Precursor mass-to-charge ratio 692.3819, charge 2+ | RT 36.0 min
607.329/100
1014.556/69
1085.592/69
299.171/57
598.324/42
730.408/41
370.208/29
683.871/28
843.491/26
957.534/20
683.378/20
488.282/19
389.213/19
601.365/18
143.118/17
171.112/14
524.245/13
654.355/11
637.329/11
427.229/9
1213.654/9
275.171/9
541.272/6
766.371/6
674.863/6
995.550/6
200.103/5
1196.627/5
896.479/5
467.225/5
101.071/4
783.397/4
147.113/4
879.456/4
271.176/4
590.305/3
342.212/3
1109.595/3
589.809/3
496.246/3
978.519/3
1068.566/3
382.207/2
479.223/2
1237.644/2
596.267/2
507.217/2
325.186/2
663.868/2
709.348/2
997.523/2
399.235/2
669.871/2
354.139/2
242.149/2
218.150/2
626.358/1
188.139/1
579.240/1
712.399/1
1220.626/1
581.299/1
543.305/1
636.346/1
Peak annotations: 147.113: y1 +K, 218.150: y2 +A, 275.171: y3 +G, 389.213: y4 +N, 488.282: y5 +V, 601.365: y6 +I, 730.408: y7 +E, 843.491: y8 +L, 957.534: y9 +N, 1014.556: y10 +G, 1085.592: y11 +A, 543.305: y11++, 1213.654: y12 +Q, 607.329: y12++, 663.868: y13++ +I, 171.112: b2 +GI, 299.171: b3 +Q, 370.208: b4 +A, 427.229: b5 +G, 541.272: b6 +N, 654.355: b7 +L, 783.397: b8 +E, 896.479: b9 +I, 995.550: b10 +V, 1109.595: b11 +N, 1237.644: b13 +GA, 712.399: y7-H2O, 997.523: y10-NH3, 1068.566: y11-NH3, 1196.627: y12-NH3, 598.324: y12-H2O++, 524.245: b6-NH3, 636.346: b7-H2O, 637.329: b7-NH3, 766.371: b8-NH3, 879.456: b9-NH3, 978.519: b10-NH3, 1220.626: b13-NH3, 143.118: a2, 271.176: a3, 342.212: a4, 399.235: a5, 626.358: a7, 683.378: prec-H2O++, 683.871: prec-NH3++, 200.103: int. QA, 242.149: int. IQ, 101.071: Q immonium
Plausible peptides:
  GIQAGNLEIVNGAK | 99%
Formula: C59H102N18O20
Theoretical neutral mass: 1382.7518 Da
Error: -1.8 ppm
Share of listed intensity explained: 95%
Backbone bonds with an ion: 13 of 13
Order taken from the database: none

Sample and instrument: Acquired with HCD fragmentation. No biological sample was used; the peptides were synthesised.